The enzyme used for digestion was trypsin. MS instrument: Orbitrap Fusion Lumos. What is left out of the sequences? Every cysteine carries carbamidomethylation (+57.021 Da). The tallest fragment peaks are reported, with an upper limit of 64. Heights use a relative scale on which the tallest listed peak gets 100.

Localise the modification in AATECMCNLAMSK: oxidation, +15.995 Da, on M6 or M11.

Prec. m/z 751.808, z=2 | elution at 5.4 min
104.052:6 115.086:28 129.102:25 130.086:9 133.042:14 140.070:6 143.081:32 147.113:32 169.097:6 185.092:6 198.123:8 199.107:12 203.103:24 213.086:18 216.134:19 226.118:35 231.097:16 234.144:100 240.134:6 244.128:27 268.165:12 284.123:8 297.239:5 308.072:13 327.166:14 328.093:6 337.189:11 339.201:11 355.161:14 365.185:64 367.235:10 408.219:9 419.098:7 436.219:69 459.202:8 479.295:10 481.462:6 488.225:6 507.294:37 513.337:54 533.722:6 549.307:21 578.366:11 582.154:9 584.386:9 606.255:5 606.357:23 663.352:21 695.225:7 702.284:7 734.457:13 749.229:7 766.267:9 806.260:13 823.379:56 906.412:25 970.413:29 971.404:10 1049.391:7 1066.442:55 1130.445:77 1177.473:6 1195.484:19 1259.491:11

Site assignment: M6 (AATECM[Oxidation]CNLAMSK). A fit to y3+ at 365.185, y4+ at 436.219 and y7+ at 823.379 is obtained with M6 and not with M11.

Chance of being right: 99%
Labelled peaks: y2+ 234.144, y9+ 1130.445, y4+ 436.219, y3+ 365.185, y7+ 823.379, y9-CH4SO+ 1066.442, b3-H2O+ 226.118, y1+ 147.113, b2+ 143.081, y8+ 970.413, a2+ 115.086, b3+ 244.128, y1-H2O+ 129.102, y8-CH4SO+ 906.412, internal-TE-CO 203.103, y6+ 663.352, y5+ 549.307, a3+ 216.134, y10-CH4SO+ 1195.484, internal-TE-H2O 213.086, internal-TE 231.097, b4-H2O+ 355.161, imm(C(cam)) 133.042, internal-CM[Oxidation] 308.072, y10+ 1259.491, y1-NH3+ 130.086, internal-CNLA 459.202, b9-H2O+ 1049.391, imm(M) 104.052